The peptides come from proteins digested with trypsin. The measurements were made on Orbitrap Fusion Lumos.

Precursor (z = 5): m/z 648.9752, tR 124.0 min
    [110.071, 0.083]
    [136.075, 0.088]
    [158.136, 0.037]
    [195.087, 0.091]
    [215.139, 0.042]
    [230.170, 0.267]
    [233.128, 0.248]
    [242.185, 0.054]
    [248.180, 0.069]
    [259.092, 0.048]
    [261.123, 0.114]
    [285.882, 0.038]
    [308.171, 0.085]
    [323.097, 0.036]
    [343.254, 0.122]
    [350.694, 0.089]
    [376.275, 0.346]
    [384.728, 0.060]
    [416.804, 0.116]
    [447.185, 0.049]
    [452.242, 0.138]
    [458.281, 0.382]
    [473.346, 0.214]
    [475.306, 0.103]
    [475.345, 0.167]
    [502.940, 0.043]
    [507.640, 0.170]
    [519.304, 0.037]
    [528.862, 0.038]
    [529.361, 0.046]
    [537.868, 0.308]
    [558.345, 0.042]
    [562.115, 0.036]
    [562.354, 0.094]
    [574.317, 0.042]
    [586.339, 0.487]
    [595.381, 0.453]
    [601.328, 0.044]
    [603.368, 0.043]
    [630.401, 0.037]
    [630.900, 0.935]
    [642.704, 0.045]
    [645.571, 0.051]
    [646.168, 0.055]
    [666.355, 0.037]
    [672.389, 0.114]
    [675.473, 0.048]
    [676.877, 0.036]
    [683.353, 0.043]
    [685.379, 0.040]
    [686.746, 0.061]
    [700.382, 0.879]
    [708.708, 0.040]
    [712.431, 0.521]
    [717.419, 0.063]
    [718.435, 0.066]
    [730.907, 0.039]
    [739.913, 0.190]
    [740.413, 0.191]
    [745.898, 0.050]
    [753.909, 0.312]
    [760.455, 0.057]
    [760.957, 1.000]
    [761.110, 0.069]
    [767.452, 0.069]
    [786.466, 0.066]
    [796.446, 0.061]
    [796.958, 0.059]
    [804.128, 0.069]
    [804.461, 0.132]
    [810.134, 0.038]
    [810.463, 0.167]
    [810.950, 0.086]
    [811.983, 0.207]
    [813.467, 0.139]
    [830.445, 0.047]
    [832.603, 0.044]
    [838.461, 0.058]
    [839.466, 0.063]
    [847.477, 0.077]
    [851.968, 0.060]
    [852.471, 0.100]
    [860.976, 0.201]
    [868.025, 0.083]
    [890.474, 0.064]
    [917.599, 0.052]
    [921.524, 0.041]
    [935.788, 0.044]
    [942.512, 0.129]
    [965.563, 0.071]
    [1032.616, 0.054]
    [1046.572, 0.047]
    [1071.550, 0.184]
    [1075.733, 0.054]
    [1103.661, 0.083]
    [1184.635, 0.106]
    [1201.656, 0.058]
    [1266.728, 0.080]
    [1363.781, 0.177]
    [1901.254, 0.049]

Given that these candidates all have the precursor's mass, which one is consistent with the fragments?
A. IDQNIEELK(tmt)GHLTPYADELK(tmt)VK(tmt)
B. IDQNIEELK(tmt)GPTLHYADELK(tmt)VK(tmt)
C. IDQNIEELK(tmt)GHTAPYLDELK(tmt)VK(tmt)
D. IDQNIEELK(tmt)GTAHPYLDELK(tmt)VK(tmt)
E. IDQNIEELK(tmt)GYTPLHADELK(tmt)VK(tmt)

Answer: A

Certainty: confident
Assignments:
y(1) +K(tmt) 376.28
y(2) +V 475.35
y(3) +K(tmt) 832.60
y(3)^2+ 416.80
y(4)^2+ +L 473.35
y(5)^2+ +E 537.87
y(6)^2+ +D 595.38
y(7)^2+ +A 630.90
y(8)^2+ +Y 712.43
y(9)^2+ +P 760.96
y(9)^3+ 507.64
y(11)^2+ +LT 868.03
b(10)^2+ 685.38
b(11)^2+ +H 753.91
b(11)^3+ 502.94
b(13)^2+ +LT 860.98
b(13)^3+ 574.32
y(5)-H2O^2+ 528.86
b(13)-H2O^2+ 851.97
p-NH3^5+ 645.57
internal GH 195.09
internal LT 215.14
internal PY-CO 233.13
internal EE 259.09
internal PY 261.12
internal GHL 308.17
internal PYAD 447.19
immonium H 110.07
immonium Y 136.08
whole tag 230.17
y(5)-H2O^2+ iso1 529.36
b(13)-H2O^2+ iso1 852.47